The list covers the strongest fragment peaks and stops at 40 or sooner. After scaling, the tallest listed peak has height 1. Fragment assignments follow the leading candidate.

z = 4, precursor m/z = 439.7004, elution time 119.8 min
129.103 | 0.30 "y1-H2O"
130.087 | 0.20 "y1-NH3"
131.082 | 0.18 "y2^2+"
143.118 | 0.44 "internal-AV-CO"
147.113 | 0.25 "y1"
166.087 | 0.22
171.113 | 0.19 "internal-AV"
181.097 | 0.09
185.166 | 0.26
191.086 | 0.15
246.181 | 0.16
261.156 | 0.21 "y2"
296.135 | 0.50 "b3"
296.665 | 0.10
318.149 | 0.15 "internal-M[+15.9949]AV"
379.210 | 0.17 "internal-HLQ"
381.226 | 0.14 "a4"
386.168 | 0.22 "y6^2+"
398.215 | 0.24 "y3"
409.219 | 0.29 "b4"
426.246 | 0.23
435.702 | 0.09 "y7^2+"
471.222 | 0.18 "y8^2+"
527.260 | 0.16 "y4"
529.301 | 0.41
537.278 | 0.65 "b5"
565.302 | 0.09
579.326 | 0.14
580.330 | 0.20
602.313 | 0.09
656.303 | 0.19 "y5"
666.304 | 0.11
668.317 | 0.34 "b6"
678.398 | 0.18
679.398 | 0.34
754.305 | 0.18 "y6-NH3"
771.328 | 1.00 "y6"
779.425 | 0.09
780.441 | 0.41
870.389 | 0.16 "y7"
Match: SAHLQMM[+15.9949]AVDEEHNK (confidence 0.75); else SAHLQM[+15.9949]MAVDEEHNK (confidence 0.25)
These differ only in where the modification sits.
Neutral mass: 1754.772 Da

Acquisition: Bacterial cell lysates digested with trypsin, with phosphopeptide analysis; LC-MS/MS on Q Exactive and TripleTOF 5600 instruments. Proteolysis: trypsin.